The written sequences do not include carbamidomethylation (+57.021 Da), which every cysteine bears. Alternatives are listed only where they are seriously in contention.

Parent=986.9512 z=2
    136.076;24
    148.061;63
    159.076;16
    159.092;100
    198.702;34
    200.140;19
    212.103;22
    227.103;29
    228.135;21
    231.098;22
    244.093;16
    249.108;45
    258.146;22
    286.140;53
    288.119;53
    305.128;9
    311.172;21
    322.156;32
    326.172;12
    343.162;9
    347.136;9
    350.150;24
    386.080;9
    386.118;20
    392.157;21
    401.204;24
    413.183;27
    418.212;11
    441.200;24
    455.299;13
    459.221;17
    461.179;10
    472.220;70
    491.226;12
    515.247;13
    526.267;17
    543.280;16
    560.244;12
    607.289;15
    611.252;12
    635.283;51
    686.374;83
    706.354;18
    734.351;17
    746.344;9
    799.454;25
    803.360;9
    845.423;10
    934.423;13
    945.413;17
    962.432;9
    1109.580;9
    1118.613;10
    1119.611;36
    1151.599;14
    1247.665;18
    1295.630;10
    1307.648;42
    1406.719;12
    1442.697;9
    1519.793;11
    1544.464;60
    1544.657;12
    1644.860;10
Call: DGIWYVNNYSVENLGTE, highly likely
Modified residues: none
Share of listed intensity explained: 44%
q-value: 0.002
From protein: Uncharacterized protein (FUT82_09005, A0A0B7GSV9)
Residues the ladder does not order: D1-I3, Y9-G15
Ion assignments:
    136.076;24 [Imm-Y]
    148.061;63 [y_1]
    159.076;16 [n/a]
    159.092;100 [Imm-W]
    198.702;34 [n/a]
    200.140;19 [n/a]
    212.103;22 [n/a]
    227.103;29 [n/a]
    228.135;21 [n/a]
    231.098;22 [y_2-H2O]
    244.093;16 [n/a]
    249.108;45 [y_2]
    258.146;22 [a_3]
    286.140;53 [b_3]
    288.119;53 [y_3-H2O]
    305.128;9 [n/a]
    311.172;21 [n/a]
    322.156;32 [n/a]
    326.172;12 [n/a]
    343.162;9 [internal VEN]
    347.136;9 [n/a]
    350.150;24 [n/a]
    386.080;9 [n/a]
    386.118;20 [n/a]
    392.157;21 [internal NNY]
    401.204;24 [y_4-H2O]
    413.183;27 [n/a]
    418.212;11 [n/a]
    441.200;24 [n/a]
    455.299;13 [n/a]
    459.221;17 [n/a]
    461.179;10 [n/a]
    472.220;70 [b_4]
    491.226;12 [internal YVNN]
    515.247;13 [y_5-H2O]
    526.267;17 [n/a]
    543.280;16 [n/a]
    560.244;12 [n/a]
    607.289;15 [a_5]
    611.252;12 [n/a]
    635.283;51 [b_5]
    686.374;83 [n/a]
    706.354;18 [a_6]
    734.351;17 [b_6]
    746.344;9 [n/a]
    799.454;25 [n/a]
    803.360;9 [n/a]
    845.423;10 [n/a]
    934.423;13 [n/a]
    945.413;17 [b_8-NH3]
    962.432;9 [b_8]
    1109.580;9 [n/a]
    1118.613;10 [n/a]
    1119.611;36 [n/a]
    1151.599;14 [n/a]
    1247.665;18 [n/a]
    1295.630;10 [n/a]
    1307.648;42 [n/a]
    1406.719;12 [n/a]
    1442.697;9 [n/a]
    1519.793;11 [n/a]
    1544.464;60 [n/a]
    1544.657;12 [n/a]
    1644.860;10 [n/a]

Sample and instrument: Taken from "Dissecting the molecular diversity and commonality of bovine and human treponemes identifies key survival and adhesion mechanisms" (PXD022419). The sample: organism: Treponema phagedenis; material: cell pellet. Digestion: trypsin. Recorded on Q Exactive.